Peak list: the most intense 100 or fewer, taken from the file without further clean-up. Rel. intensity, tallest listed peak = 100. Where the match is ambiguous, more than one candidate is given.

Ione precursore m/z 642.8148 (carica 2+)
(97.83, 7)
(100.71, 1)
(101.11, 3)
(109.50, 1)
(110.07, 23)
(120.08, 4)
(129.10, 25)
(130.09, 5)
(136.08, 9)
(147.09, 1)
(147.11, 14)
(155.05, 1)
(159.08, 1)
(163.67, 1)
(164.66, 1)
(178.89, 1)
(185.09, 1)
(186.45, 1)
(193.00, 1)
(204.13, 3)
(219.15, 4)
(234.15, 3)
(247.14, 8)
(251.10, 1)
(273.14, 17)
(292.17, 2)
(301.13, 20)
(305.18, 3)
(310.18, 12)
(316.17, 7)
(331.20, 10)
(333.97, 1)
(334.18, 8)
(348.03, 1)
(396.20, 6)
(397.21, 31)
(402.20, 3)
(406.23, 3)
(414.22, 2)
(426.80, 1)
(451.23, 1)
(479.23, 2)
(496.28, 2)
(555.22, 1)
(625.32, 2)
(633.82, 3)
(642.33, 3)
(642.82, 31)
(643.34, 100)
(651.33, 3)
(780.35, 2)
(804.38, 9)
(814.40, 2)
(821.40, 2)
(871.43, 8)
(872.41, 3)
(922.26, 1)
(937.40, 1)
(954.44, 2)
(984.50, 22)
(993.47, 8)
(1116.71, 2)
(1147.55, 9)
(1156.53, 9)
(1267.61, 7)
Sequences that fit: {"HYIGYGSTTTGK": "high, 99%"}
Chemical formula: C57H85N15O19 | Share of listed intensity explained: 45% | Bond coverage: 9 of 11 | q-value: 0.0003 | Protein match: beta-glucosidase (SAMN05444388_101370, A0A1M5GE14)
Matched peaks:
imm K: 101.11
imm H: 110.07
y1-H2O+: 129.10
y1-NH3+: 130.09
imm Y: 136.08
y1+: 147.11
internal-TG: 159.08
y2+: 204.13
a2+: 273.14
b2+: 301.13
y3+: 305.18
internal-YIG: 334.18
b3-H2O+: 396.20
y4+: 406.23
b3+: 414.22
parent-H2O++: 633.82
parent++: 642.82
y7+: 651.33
y8+: 814.40
y9+: 871.43
y10+: 984.50
y11+: 1147.55

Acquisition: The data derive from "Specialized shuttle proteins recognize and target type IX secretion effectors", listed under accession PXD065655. The material is from Flavobacterium johnsoniae. The study asks which PorP/SprF-like shuttle proteins recognize Type B C-terminal domains (CTDs) of type IX secretion substrates in Flavobacterium johnsoniae. Strains producing sfGFP fused to various CTDs, or periplasmic sfGFP as a control, were cross-linked and anti-GFP pull-downs were analysed by label-free quantitative proteomics, with three biological replicates each injected three times. Conditions of this sample: strain: CJ1827 (streptomycin-resistant derivative of ATCC 17061); material: cell lysate; medium: Casitone Yeast Extract (CYE); extract: anti-GFP co-immunoprecipitation after DSSO cross-linking. The peptides come from proteins digested with trypsin. Acquisition instrument: Q Exactive Plus. Note that fragments of known charge are reported as if singly charged.